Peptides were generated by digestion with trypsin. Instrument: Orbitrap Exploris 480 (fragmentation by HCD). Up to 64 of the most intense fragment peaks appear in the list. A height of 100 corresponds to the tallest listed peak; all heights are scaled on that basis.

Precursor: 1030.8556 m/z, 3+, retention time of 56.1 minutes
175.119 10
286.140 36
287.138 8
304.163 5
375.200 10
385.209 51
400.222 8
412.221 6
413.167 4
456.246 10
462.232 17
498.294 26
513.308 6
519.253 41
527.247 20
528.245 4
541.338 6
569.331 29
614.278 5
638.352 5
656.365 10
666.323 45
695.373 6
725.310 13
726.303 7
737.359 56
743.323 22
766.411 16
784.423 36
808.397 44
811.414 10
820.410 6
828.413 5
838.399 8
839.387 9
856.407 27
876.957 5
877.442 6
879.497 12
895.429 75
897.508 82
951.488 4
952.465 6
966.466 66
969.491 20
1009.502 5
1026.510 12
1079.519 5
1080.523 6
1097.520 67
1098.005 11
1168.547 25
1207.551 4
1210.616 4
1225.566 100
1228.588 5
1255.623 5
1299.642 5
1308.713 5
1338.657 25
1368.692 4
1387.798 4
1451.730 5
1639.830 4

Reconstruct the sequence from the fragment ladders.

Taking the precursor at m/z 1030.8556 with its charge of 3+, we get a neutral mass of 3089.545 Da.

Beginning at water plus a proton (19.018), read the y ions from the C-terminus:
y1 175.119: +156.101 = R
y2 304.163: +129.044 = E
y3 375.200: +71.037 = A
y4 462.232: +87.032 = S
y5 519.253: +57.021 = G
y6 666.323: +147.070 = F
y7 737.359: +71.036 = A
y8 808.397: +71.038 = A
y9 895.429: +87.032 = S
y10 966.466: +71.037 = A
y12 1168.547: +202.081 = possibly A + M, or C + V, or T + T
y13 1225.566: +57.019 = G
y14 1338.657: +113.091 = L/I
y15 1451.730: +113.073 = L/I
Final y -> MH+: 1638.82 = a gap of unknown composition

b ladder from the N-terminus, baseline proton = 1.007:
b(n) 286.140: +285.133 = possibly E + R, or V + W
b(n) 385.209: +99.069 = V
b(n) 498.294: +113.085 = L/I
b(n) 569.331: +71.037 = A
b(n) 656.365: +87.034 = S
b(n) 784.423: +128.058 = Q
b(n) 897.508: +113.085 = L/I
b(n) 1308.713: +411.205 = a gap of unknown composition
b(n) 1639.830: +331.117 = a gap of unknown composition

Partial sequence: [285.133]VLASQL[411.205][331.117]LLG[202.081]ASAAFGSAER. Read L as L or I.

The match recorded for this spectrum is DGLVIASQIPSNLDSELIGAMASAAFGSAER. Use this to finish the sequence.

- DGL: calculated 285.132, observed 285.133
- PSNL: calculated 411.212, observed 411.205
- DSE: calculated 331.102, observed 331.117
- AM: calculated 202.078, observed 202.081
Total: 3089.534 Da calculated, 3089.545 Da from the precursor.

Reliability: very strong, 99%
Marked peaks:
| m/z | ion |
|---|---|
| 175.119 | y1 |
| 286.140 | b3 |
| 287.138 | y2-NH3 |
| 304.163 | y2 |
| 375.200 | y3 |
| 385.209 | b4 |
| 400.222 | int. IASQ |
| 412.221 | int. IPSN |
| 462.232 | y4 |
| 498.294 | b5 |
| 519.253 | y5 |
| 527.247 | int. PSNLD |
| 541.338 | a6 |
| 569.331 | b6 |
| 614.278 | int. PSNLDS |
| 638.352 | b7-H2O |
| 656.365 | b7 |
| 666.323 | y6 |
| 737.359 | y7 |
| 766.411 | b8-H2O |
| 784.423 | b8 |
| 808.397 | y8 |
| 879.497 | b9-H2O |
| 895.429 | y9 |
| 897.508 | b9 |
| 966.466 | y10 |
| 1168.547 | y12 |
| 1207.551 | y13-H2O |
| 1225.566 | y13 |
| 1308.713 | b13 |
| 1338.657 | y14 |
| 1451.730 | y15 |
| 1639.830 | b16 |